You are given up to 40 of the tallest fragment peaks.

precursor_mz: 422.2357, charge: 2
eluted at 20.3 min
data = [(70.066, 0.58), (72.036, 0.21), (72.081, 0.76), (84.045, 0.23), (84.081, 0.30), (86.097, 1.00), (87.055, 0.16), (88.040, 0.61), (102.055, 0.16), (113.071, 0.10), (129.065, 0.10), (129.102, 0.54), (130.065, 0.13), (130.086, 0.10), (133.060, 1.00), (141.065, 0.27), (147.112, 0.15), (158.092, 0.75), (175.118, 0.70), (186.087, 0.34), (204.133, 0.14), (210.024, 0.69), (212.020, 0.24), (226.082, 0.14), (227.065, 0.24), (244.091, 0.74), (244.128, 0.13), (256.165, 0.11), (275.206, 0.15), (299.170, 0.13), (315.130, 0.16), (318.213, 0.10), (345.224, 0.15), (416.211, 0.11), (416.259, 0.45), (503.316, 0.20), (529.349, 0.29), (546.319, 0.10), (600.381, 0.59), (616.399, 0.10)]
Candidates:
1) DQALAAVR - 0.99
Modifications: none; Formula: C35H62N12O12; Theoretical neutral mass: 842.4610 Da; Intensity explained: 53%; Protein: Uncharacterized protein (NITMOv2_0848, A0A0K2G8J3); Organism: Nitrospira moscoviensis; Neutral mass: 842.457 Da; Order not fixed by the main ion series: D1-Q2, A6-V7
Peaks accounted for: 72.081 -> V immonium, 84.045 -> Q-NH3 immonium, 86.097 -> L/I immonium, 88.040 -> a1, 158.092 -> y1-NH3, 175.118 -> y1, 226.082 -> b2-H2O, 227.065 -> b2-NH3, 244.091 -> b2, 256.165 -> int ALA, 315.130 -> b3, 345.224 -> y3, 416.259 -> y4, 529.349 -> y5, 600.381 -> y6

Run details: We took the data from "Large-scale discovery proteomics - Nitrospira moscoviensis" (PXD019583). The sample is from Nitrospira moscoviensis. Sample conditions: run type: fraction series; strain: M-1; genome: NZ_CP011801.1; material: cells; medium: NOB mineral salts medium with nitrite; setting: membrane bioreactor, steady state; extract: soluble protein fraction, high pH reversed-phase fractionated; fraction: high pH fraction 2. Digest: trypsin. Acquisition instrument: Q Exactive.